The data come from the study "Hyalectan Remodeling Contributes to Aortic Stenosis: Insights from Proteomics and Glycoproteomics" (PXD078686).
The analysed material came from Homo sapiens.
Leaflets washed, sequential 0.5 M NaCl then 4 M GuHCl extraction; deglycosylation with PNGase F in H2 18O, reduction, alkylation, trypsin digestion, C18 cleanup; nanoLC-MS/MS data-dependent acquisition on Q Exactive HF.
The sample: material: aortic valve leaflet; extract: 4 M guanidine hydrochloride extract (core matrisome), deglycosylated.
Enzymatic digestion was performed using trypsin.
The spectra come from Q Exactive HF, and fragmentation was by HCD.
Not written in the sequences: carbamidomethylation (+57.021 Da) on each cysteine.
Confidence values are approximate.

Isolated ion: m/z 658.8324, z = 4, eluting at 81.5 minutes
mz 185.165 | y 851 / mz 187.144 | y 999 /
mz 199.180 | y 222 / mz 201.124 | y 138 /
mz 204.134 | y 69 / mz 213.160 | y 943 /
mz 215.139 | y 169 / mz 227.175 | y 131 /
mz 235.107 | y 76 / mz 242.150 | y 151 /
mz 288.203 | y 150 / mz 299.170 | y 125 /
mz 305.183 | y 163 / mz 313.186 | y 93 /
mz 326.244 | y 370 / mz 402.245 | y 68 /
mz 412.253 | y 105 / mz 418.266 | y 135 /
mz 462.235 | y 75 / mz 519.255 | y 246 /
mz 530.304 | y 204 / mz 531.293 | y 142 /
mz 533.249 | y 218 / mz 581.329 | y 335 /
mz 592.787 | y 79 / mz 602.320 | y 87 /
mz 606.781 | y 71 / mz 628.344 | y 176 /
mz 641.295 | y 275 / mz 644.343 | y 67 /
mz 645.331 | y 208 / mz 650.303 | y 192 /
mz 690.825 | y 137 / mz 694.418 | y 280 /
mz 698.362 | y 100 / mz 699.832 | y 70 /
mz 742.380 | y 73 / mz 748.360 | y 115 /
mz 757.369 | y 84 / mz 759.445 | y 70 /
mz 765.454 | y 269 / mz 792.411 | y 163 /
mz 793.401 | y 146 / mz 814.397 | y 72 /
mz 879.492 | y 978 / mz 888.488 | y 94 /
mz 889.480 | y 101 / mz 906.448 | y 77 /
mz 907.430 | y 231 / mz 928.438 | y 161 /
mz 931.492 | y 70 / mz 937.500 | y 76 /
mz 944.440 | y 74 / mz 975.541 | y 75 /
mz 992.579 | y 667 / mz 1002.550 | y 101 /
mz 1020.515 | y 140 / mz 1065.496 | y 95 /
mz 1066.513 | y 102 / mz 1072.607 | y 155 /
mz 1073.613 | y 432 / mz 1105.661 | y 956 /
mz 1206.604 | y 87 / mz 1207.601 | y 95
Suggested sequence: TILDDLRAEDHFSVIDFN[Deamidated]QNIR, fair, 75%; alternatively TILDDLRAEDHFSVIDFNQ[Deamidated]NIR, speculative, 10%; alternatively TILDDLRAEDHFSVIDFNQN[Deamidated]IR, speculative, 5%
Localization is not certain.
Source protein: Inter-alpha-trypsin inhibitor heavy chain H2 (ITIH2, P19823)
Protein positions: 335-356
Precursor neutral mass: 2631.300 Da
Labelled peaks (best match):
  288.203 y2
  402.245 y3
  530.304 y4
  645.331 y5
  792.411 y6
  907.430 y7
  1020.515 y8
  1206.604 y10
  215.139 b2
  757.369 b13²⁺
  748.360 b13-H2O²⁺
  187.144 a2
  1207.601 y10+i